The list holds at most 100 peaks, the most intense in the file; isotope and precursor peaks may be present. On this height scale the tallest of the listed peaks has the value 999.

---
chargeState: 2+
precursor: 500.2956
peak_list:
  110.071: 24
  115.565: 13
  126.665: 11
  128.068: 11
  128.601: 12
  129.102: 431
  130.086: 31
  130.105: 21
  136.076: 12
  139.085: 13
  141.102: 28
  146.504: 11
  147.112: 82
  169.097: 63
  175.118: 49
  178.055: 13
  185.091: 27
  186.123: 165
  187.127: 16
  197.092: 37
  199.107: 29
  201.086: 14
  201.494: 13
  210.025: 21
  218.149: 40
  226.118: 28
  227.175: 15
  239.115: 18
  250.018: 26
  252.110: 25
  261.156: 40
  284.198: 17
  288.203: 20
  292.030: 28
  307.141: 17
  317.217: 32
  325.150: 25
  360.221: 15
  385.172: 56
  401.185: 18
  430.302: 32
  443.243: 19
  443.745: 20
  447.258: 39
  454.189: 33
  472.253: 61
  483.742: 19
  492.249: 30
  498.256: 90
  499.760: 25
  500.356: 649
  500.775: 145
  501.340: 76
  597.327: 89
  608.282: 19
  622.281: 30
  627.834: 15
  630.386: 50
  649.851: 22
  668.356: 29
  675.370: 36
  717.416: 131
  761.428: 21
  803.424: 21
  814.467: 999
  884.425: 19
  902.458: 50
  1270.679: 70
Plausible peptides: {"GKPSAELVAK": "99%"}
Chemical formula: C44H78N12O14; Calculated mass: 998.5760 Da; Share of listed intensity explained: 54%; Bonds covered: 7 of 9; Source protein: LP07727p (Dmel\CG2063, Q7K0K1); Residues the ladder does not order: G1-K2, A5-E6
Fragment ions: 147.11 is y1, 218.15 is y2, 317.22 is y3, 430.30 is y4, 630.39 is y6, 717.42 is y7, 814.47 is y8, 186.12 is b2, 129.10 is y1-H2O, 130.09 is y1-NH3, 169.10 is b2-NH3, 185.09 is internal-PS, 201.09 is internal-AE, 284.20 is internal-LVA, 385.17 is internal-PSAE, 498.26 is internal-PSAEL, 597.33 is internal-PSAELV, 130.11 is y1-H2O isotope, 187.13 is b2 isotope

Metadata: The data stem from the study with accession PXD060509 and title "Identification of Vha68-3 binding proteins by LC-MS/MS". In terms of species, the sample is from Drosophila melanogaster. Proteins were digested with trypsin. MS used: Orbitrap Fusion Lumos. The peak lists were processed by MaxQuant, which moves fragments of known charge to their 1+ m/z.